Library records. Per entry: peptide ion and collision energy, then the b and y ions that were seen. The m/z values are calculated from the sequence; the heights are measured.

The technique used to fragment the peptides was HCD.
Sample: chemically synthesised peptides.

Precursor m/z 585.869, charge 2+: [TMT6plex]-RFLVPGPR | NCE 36
175.12  619 <y(1)>
272.17  100 <y(2)>
329.19  40 <y(3)>
373.25  170 <b(4) 2+>
386.27  460 <b(1)>
421.78  140 <b(5) 2+>
426.25  529 <y(4)>
450.29  220 <b(6) 2+>
525.31  120 <y(5)>
533.34  100 <b(2)>
638.40  210 <y(6)>
646.42  270 <b(3)>
745.49  809 <b(4)>
785.47  999 <y(7)>
842.54  40 <b(5)>
899.57  350 <b(6)>

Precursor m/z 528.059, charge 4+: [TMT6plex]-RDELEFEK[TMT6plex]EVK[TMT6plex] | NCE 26
251.15  659 <b(2) 2+>
315.67  809 <b(3) 2+>
372.22  170 <b(4) 2+>
376.28  320 <y(1)>
413.26  70 <y(6) 3+>
436.74  609 <b(5) 2+>
475.34  190 <y(2)>
481.33  519 <y(4) 2+>
502.62  120 <b(8) 3+>
545.63  280 <b(9) 3+>
545.85  420 <y(5) 2+>
574.79  280 <b(7) 2+>
578.65  170 <b(10) 3+>
604.39  110 <y(3)>
619.38  999 <y(6) 2+>
683.90  320 <y(7) 2+>
740.44  599 <y(8) 2+>
804.97  460 <y(9) 2+>

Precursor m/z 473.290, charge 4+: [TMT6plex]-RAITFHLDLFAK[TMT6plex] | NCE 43
193.64  30 <b(1) 2+>
285.70  20 <b(3) 2+>
319.19  120 <b(6) 3+>
336.22  160 <b(4) 2+>
356.89  20 <b(7) 3+>
376.28  819 <y(1)>
386.27  80 <b(1)>
395.23  639 <b(8) 3+>
409.76  569 <b(5) 2+>
447.31  999 <y(2)>
457.31  40 <b(2)>
478.29  889 <b(6) 2+>
534.83  70 <b(7) 2+>
570.39  20 <b(3)>
592.34  689 <b(8) 2+>
594.38  360 <y(3)>
648.88  10 <b(9) 2+>
671.44  90 <b(4)>
707.47  70 <y(4)>
818.51  260 <b(5)>
822.49  40 <y(5)>
955.57  20 <b(6)>